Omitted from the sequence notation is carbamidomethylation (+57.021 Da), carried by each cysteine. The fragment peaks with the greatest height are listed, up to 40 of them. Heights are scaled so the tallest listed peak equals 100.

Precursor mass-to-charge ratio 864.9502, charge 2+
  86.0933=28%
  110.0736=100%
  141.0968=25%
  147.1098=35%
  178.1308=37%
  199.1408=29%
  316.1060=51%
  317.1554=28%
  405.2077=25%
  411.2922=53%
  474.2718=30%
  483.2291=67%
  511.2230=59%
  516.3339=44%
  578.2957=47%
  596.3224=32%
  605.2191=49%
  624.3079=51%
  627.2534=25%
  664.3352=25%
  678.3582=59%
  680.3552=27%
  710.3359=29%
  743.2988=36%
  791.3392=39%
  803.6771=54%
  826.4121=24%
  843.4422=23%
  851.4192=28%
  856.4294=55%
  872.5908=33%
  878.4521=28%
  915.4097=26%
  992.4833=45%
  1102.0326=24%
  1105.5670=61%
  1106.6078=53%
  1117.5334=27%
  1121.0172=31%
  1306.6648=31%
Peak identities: 405.21 (y3 +TER), 878.45 (y8), 992.48 (y9 +N), 1105.57 (y10 +L), 678.36 (y12^2 +HL), 511.22 (b4), 624.31 (b5 +L), 851.42 (b7 +LN), 1306.66 (b12-H2O), 483.23 (a4), 856.43 (parent-NH3^2), 86.09 (Imm-L/I), 110.07 (Imm-H)
Rank 1: (pyro)-QYVHLLNSTLTATER, 90%
Chemical formula: C76H121N21O25 | Monoisotopic mass: 1727.8842 Da | Error: +0.9 ppm | Explained intensity: 40% | From protein: serine--tRNA ligase (L484_001167, W9RWJ2) | Position in protein: 385-399 | Residues the ladder does not order: Q1-V3, S8-A12, T13-R15

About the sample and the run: The sample was sourced from Morus alba. The sample: material: suspension culture cells; extract: total protein, phenol extraction, tryptic digest. For digestion, trypsin was used. Data were collected with CID fragmentation on 6550 iFunnel Q-TOF LC/MS.